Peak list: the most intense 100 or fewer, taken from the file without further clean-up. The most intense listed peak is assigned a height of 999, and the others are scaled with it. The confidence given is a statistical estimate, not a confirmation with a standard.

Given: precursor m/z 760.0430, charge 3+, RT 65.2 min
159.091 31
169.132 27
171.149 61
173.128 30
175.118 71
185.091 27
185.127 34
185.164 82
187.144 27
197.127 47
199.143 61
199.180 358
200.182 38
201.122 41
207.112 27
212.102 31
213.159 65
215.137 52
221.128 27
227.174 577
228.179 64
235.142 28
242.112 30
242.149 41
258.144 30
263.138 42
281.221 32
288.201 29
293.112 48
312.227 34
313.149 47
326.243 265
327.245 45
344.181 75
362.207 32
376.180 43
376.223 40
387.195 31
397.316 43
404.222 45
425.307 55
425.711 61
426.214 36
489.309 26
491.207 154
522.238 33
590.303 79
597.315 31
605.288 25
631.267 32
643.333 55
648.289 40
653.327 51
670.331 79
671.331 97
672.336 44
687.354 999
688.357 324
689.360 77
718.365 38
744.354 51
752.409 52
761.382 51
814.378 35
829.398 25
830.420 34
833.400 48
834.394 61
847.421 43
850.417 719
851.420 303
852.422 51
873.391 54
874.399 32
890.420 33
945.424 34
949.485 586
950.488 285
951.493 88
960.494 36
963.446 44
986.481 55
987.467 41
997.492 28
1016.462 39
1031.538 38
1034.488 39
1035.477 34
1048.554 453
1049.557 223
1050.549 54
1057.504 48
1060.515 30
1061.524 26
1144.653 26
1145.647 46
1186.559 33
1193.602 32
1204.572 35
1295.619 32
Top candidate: AAVPSGASTGIYEALELR(cit)DNDK
How sure: possible, 40%
Other contenders: other (possible, 60%)
Precursor neutral mass: 2277.107 Da
Fragment matches: 376.180 [y3 +NDK] | 491.207 [y4 +D] | 648.289 [y5 +R(cit)] | 890.420 [y7 +EL] | 242.149 [b3 +AAV] | 1204.572 [b13] | 631.267 [y5-NH3] | 744.354 [y6-NH3] | 873.391 [y7-NH3] | 986.481 [y8-NH3] | 1057.504 [y9-NH3] | 1186.559 [b13-H2O] | 874.399 [y7-NH3 M+1]

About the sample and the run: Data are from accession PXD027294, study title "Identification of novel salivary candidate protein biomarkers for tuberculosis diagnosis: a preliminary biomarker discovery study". Sample source (organism): Homo sapiens. The sample: material: saliva. For digestion, trypsin was used. Spectra from Q Exactive, fragmentation method HCD.